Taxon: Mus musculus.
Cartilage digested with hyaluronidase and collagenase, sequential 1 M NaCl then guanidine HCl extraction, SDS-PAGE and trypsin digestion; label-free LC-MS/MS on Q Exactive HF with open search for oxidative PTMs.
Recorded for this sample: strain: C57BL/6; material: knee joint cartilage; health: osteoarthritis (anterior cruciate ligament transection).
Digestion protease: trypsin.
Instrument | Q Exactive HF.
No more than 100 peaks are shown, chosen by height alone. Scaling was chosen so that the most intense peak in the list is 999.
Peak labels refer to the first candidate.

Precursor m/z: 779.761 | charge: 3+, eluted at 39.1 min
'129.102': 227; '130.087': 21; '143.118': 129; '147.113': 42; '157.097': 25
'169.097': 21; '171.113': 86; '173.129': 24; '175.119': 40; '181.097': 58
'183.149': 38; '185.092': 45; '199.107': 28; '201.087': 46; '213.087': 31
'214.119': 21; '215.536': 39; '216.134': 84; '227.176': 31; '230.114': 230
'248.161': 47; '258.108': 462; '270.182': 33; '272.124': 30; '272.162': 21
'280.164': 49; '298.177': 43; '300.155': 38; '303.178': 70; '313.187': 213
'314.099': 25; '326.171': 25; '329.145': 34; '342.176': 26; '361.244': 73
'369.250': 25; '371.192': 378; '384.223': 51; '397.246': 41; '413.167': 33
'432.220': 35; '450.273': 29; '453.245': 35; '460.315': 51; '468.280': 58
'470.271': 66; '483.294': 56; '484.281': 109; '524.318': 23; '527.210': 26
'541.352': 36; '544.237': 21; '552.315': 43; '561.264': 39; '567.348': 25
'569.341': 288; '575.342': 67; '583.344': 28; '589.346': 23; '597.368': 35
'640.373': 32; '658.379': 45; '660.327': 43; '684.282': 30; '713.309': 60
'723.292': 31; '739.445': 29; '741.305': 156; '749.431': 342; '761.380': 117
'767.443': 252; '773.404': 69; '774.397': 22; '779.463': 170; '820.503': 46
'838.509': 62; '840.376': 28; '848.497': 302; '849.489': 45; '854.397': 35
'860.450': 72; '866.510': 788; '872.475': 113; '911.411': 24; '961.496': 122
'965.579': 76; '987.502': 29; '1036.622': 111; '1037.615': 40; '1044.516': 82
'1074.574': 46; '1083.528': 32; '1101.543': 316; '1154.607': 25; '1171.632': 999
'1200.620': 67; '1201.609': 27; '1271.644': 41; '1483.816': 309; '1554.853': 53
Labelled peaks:
| m/z | ion |
|---|---|
| 175.119 | y1 |
| 230.114 | a2 |
| 258.108 | b2 |
| 272.124 | int AEA |
| 300.155 | int VAE |
| 303.178 | y2 |
| 313.187 | int PSK |
| 371.192 | b3 |
| 384.223 | int APSK |
| 432.220 | y3 |
| 484.281 | b4 |
| 544.237 | y4-NH3 |
| 561.264 | y4 |
| 583.344 | b5 |
| 660.327 | y5 |
| 761.380 | y6 |
| 860.450 | y7 |
| 961.496 | y8 |
| 1074.574 | y9 |
| 1154.607 | y10-NH3 |
| 1171.632 | y10 |
| 1483.816 | y13 |
| 1554.853 | y14 |
Call: [Carbamidomethyl]-AELLVAEAPSKPITVTVEEQR
Estimated confidence: 75%
Other possibilities: none found